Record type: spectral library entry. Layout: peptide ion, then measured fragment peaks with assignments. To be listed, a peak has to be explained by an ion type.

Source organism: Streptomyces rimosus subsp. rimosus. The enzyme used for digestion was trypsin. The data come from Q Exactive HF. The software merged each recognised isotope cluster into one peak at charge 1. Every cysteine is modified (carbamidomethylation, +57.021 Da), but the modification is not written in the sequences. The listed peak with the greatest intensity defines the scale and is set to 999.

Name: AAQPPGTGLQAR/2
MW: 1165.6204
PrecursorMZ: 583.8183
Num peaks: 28
84.045 118 imm Q-NH3
86.097 310 imm L/I
101.072 315 imm Q
112.087 35 imm R-NH3
115.087 100 a2
143.082 91 b2
155.082 17 internal-PG
158.093 45 y1-NH3
175.120 467 y1
198.125 12 internal-QP-CO
200.103 19 internal-AQ
226.119 30 internal-QP
242.150 11 internal-LQ
246.158 23 y2
271.140 30 b3
297.156 30 internal-AQP
313.154 10 internal-PGTG
439.748 30 y9-H2O^2+
440.241 24 y9-NH3^2+
503.776 27 y10-H2O^2+
544.322 22 y5
575.305 11 precursor-NH3^2+
645.366 12 y6
685.362 90 y7-NH3
702.388 57 y7
799.445 435 y8
879.477 20 y9-NH3
896.498 999 y9
Confidence in the match: near certain